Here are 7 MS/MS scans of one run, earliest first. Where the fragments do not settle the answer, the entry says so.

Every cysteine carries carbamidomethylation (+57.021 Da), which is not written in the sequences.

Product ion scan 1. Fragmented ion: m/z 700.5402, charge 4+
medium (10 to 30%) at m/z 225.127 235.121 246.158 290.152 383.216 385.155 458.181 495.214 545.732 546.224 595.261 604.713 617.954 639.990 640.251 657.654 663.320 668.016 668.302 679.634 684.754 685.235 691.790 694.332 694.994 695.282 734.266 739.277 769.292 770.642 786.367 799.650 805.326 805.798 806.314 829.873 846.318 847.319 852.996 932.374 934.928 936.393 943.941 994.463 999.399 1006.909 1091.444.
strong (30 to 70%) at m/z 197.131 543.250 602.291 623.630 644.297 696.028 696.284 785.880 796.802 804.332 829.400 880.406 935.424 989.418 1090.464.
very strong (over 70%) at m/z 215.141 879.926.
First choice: ELCSCHPHGQCEDVTGQCTCHAR
Confidence in the match: very high
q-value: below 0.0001
Residues whose order the peaks leave open: E1-L2, C5-H6, P7-D13, A22-R23
Annotated peaks: 215.14 (a2); 225.13 (b2-H2O); 235.12 (int(HP)); 246.16 (y2); 383.22 (y3); 385.16 (b3-H2O); 458.18 (y7-NH3++); 495.21 (y8++); 543.25 (y4); 545.73 (y9++); 595.26 (y10++); 644.30 (y5); 696.03 (precursor-H2O++++); 696.28 (precursor-NH3++++); 739.28 (b12-H2O++); 769.29 (b6-H2O); 770.64 (y19+++); 796.80 (b13-H2O++); 799.65 (y20+++); 804.33 (y6); 805.80 (b13++); 806.31 (b20+++); 846.32 (b14-H2O++); 853.00 (y21+++); 932.37 (y7); 989.42 (y8); 1006.91 (y17++); 1090.46 (y9)

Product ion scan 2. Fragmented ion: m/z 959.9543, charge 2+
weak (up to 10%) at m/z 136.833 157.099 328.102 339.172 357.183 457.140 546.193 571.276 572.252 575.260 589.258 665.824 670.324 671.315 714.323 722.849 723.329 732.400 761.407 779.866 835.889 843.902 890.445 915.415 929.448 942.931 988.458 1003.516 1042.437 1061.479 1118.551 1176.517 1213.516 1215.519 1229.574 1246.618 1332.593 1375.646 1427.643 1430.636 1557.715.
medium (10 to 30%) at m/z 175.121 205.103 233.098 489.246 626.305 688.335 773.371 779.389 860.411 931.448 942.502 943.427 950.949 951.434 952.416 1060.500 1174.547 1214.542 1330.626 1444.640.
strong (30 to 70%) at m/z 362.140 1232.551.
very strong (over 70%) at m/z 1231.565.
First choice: TMELNVGNEASFHGQER
Confidence in the match: very high
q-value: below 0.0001
Residues whose order the peaks leave open: T1-M2, G14-E16
Annotated peaks: 157.10 (int(VG)); 175.12 (y1); 205.10 (a2); 233.10 (b2); 339.17 (int(ELN-H2O)); 357.18 (int(ELN)); 362.14 (b3); 489.25 (y4); 572.25 (b5-NH3); 589.26 (b5); 626.31 (y5); 665.82 (y12++); 670.32 (b6-H2O); 671.32 (b6-NH3); 688.34 (b6); 714.32 (y13-NH3++); 722.85 (y13++); 773.37 (y6); 779.39 (y14++); 843.90 (y15++); 860.41 (y7); 931.45 (y8); 950.95 (precursor-H2O++); 951.43 (precursor-NH3++); 988.46 (b9); 1042.44 (b10-NH3); 1060.50 (y9); 1174.55 (y10); 1213.52 (y11-H2O); 1214.54 (y11-NH3); 1231.57 (y11); 1330.63 (y12); 1427.64 (y13-NH3); 1430.64 (b13); 1444.64 (y13); 1557.72 (y14)

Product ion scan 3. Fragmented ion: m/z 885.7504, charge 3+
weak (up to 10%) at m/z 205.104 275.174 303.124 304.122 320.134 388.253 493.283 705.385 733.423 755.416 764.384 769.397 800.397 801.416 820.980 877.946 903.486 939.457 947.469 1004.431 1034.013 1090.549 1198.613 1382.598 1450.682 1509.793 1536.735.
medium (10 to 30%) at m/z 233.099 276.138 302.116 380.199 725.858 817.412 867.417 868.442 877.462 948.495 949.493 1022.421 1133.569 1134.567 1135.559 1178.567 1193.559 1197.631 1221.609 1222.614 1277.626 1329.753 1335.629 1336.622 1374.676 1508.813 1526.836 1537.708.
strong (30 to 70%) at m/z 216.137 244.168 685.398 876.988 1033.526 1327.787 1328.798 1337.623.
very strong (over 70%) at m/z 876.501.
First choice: HDEESHSLSPPGENTVMADSFQIK
Confidence in the match: low
Annotated peaks: 388.25 (y3); 817.41 (y15++); 939.46 (y8); 1022.42 (b9); 1193.56 (y22-NH3++); 1536.74 (y14)

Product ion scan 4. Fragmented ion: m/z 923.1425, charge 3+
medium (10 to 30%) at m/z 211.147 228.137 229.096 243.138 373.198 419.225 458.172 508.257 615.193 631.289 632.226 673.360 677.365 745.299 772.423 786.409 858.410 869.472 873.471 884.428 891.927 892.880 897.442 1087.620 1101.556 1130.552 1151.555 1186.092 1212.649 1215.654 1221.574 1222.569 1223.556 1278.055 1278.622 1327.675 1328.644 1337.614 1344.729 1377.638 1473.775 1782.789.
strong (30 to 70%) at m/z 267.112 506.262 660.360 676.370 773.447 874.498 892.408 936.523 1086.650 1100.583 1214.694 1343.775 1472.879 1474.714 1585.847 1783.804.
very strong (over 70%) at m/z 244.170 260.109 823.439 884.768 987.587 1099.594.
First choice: HEIQPYEIALVHWENEELNYIK
Confidence in the match: low
Annotated peaks: 267.11 (b2); 508.26 (b4); 1130.55 (y18++); 1151.56 (y9); 1186.09 (y19-NH3++); 1337.61 (y10); 1474.71 (y11)

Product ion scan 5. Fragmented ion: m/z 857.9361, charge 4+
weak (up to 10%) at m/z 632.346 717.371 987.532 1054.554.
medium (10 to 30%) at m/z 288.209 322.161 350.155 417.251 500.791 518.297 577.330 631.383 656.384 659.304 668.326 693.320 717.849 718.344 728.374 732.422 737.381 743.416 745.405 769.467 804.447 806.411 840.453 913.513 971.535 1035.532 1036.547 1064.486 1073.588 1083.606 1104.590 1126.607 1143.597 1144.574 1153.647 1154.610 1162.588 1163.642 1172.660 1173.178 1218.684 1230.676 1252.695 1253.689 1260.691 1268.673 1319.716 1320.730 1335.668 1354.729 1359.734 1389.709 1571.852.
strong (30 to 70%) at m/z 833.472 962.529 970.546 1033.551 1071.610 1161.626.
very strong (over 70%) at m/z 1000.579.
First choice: YWSQQIEESTTVVTTQSAEVGAAETTLTELR
Confidence in the match: high
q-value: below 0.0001
Residues whose order the peaks leave open: Y1-W2, S3-E8, S9-A18, L30-R31
Annotated peaks: 288.21 (y2); 322.16 (a2); 350.16 (b2); 417.25 (y3); 518.30 (y4); 631.38 (y5); 732.42 (y6); 833.47 (y7); 962.53 (y8); 1033.55 (y9); 1064.49 (b8); 1104.59 (y10); 1143.60 (y11-H2O); 1144.57 (y11-NH3); 1161.63 (y11); 1260.69 (y12); 1389.71 (y13)
Likely co-fragmented peptide: VETGILRPGMVVTFAPVNITTEVK, 3+, precursor 857.83. Ions: 769.47 (b7); 804.45 (y7); 1000.58 (y9); 1071.61 (y10); 1153.65 (b11); 1218.68 (y11)

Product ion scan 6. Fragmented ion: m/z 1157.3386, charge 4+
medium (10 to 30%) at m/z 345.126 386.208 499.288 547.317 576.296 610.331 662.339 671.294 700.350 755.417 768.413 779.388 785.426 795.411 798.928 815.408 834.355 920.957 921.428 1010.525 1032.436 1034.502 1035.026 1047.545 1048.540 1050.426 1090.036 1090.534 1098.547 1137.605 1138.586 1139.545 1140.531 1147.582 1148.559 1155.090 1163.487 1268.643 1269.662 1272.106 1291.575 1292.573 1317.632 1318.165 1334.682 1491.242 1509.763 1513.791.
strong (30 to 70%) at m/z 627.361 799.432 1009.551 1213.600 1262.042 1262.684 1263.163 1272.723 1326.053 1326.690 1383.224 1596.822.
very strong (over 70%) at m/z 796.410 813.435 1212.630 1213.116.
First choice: LASNLQWPSCPTQYSELQVDIQNLEDSPFQKPLHDSEIAK
Confidence in the match: high
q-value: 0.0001
Residues whose order the peaks leave open: L1-N4, Q6-W7, P8-Q13, Y14-D20, N23-L24, E25-D26, P28-Q30, P32-H34, S36-K40
Annotated peaks: 345.13 (int(PSC)); 386.21 (b4); 499.29 (b5); 547.32 (y5); 610.33 (b6-NH3); 662.34 (y6); 755.42 (y13++); 795.41 (b7-H2O); 796.41 (b7-NH3); 798.93 (y14++); 799.43 (y14++ isotope); 813.44 (b7); 920.96 (y16++); 1009.55 (y9); 1034.50 (y18++); 1048.54 (y27+++); 1090.04 (y19-NH3++); 1090.53 (y19-NH3++ isotope); 1098.55 (y19++); 1137.61 (y10); 1139.55 (b10-H2O); 1140.53 (b10-NH3); 1155.09 (y20++); 1317.63 (y23-NH3++); 1596.82 (y14)

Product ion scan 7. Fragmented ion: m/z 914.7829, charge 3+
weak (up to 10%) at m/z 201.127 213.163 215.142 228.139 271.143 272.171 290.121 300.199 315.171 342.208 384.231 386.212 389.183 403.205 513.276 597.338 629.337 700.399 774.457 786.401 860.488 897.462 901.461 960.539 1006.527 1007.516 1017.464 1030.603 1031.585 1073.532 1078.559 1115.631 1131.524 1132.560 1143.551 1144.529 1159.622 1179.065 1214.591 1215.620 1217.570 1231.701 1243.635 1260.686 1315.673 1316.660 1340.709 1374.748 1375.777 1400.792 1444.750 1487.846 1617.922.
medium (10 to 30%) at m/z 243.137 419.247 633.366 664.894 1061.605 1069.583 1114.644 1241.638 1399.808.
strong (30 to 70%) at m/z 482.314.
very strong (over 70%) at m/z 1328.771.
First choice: SVQAACDWLFSHVGDPFLDDPLPR
Confidence in the match: high
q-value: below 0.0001
Residues whose order the peaks leave open: S1-Q3, C6-H12, G14-D15, P16-D19, P21-L22, P23-R24
Annotated peaks: 271.14 (int(QAA)); 272.17 (y2); 315.17 (b3); 386.21 (b4); 482.31 (y4); 597.34 (y5); 1069.58 (y9); 1143.55 (y19++); 1179.07 (y20++); 1214.59 (y21++); 1241.64 (y11); 1340.71 (y12)
Likely co-fragmented peptide: ELVLNTEGINLPELFK, 2+, precursor 915.02. Ions: 243.14 (b2); 342.21 (b3); 633.37 (y5); 1030.60 (y9); 1374.75 (y12)

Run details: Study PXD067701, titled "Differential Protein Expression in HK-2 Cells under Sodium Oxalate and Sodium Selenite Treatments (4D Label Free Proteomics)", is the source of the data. Species of origin: Homo sapiens. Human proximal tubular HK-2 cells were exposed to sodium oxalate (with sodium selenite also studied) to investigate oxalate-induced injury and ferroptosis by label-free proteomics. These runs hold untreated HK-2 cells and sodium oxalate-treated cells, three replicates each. Experimental condition: strain: HK-2; material: cells. Digestion: trypsin. The instrument was Q Exactive, and the fragmentation method was HCD.